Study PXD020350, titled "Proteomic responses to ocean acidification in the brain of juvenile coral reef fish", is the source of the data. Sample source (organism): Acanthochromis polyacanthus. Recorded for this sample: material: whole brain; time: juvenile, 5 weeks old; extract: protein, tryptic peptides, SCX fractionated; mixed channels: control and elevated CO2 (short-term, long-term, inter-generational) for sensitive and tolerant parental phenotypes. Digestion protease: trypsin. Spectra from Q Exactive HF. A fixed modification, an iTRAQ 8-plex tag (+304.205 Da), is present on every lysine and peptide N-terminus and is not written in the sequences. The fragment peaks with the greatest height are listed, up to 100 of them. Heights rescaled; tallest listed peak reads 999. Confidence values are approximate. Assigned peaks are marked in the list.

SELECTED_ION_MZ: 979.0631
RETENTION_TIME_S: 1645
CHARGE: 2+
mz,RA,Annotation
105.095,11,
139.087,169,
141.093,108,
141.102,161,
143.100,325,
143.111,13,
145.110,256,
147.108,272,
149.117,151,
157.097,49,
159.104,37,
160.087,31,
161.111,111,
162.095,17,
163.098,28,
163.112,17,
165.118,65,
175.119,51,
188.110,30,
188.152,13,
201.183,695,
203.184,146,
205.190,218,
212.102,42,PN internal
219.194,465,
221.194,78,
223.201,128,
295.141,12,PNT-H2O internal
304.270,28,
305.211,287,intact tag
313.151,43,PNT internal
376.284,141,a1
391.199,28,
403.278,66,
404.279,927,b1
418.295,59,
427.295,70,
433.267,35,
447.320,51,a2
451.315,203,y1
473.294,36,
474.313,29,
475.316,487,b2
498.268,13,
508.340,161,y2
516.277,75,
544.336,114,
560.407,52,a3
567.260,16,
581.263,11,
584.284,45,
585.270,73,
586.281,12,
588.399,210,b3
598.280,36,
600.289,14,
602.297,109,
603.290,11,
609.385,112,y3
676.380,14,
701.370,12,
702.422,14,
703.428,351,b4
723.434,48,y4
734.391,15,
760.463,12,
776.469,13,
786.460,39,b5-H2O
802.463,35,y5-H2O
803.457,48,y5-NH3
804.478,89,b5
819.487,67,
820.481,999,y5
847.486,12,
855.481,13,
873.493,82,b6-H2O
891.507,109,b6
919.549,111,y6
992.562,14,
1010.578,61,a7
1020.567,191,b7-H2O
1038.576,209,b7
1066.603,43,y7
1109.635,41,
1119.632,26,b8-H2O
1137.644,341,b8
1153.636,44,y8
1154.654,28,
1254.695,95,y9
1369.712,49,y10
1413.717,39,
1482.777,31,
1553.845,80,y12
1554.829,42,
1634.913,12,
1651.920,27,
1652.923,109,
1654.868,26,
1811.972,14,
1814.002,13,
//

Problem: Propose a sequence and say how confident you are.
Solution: VALDTSFVPNTGK
Reliability: 99%

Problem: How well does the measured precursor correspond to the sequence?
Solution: m/z (calc) = 979.0644; error = -1.3 ppm.

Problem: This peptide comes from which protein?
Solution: Non-selective voltage-gated ion channel VDAC3 (A0A3Q1F717), residues 127 to 139 (other genes whose proteins hold it: 4).

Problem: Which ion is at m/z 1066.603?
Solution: m/z 1066.603 is labelled y7, which refers to the last 7 residues (FVPNTGK), charge 1+.

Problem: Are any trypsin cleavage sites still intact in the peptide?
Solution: No site was missed.